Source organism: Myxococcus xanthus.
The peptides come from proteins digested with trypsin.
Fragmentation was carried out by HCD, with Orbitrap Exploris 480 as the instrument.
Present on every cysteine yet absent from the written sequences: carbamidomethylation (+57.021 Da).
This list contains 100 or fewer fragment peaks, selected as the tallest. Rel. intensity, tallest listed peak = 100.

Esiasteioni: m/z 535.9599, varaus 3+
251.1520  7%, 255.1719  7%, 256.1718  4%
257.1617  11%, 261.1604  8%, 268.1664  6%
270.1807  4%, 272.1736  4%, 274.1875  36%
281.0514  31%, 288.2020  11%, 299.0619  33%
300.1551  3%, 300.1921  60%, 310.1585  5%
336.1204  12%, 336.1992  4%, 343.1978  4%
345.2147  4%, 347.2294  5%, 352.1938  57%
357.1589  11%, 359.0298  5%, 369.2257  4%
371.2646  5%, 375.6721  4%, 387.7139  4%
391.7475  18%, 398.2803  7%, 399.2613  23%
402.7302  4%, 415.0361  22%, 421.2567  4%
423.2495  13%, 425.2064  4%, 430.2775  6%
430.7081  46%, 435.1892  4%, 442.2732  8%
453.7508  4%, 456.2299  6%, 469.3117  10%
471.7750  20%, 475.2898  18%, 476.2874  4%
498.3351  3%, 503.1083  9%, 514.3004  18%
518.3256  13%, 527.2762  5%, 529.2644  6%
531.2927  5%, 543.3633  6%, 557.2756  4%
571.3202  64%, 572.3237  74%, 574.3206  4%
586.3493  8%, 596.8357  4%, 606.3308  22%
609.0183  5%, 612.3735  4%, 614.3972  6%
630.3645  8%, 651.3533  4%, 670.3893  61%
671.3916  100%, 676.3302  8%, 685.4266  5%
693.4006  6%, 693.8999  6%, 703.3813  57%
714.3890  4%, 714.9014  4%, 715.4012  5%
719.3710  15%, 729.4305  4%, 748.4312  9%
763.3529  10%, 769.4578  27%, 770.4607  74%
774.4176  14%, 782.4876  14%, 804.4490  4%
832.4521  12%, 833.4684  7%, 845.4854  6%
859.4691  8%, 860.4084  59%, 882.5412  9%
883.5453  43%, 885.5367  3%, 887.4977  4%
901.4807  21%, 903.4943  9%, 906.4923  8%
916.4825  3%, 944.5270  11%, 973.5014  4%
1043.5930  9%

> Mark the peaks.
352.1938 [y7(2+)], 703.3813 [y7], 606.3308 [y6], 475.2898 [y5], 719.3710 [b7], 774.4176 [y8], 832.4521 [b8], 336.1204 [b3], 944.5270 [y10], 903.4943 [b9], 1043.5930 [y11], 586.3493 [y12(2+)], 693.8999 [y14(2+)+i], 693.4006 [y14(2+)], 347.2294 [y3], 887.4977 [y9], 387.7139 [y8(2+)], 435.1892 [b4]

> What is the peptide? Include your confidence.
GYDVKVGIAPMGAVTK, confident, 99%
Likely co-fragmented peptide: SVIVVGPELR [z=2] - 288.2020 [y2], 300.1921 [b3], 399.2613 [b4], 514.3004 [y4], 571.3202 [y5], 670.3893 [y6], 769.4578 [y7], 882.5412 [y8]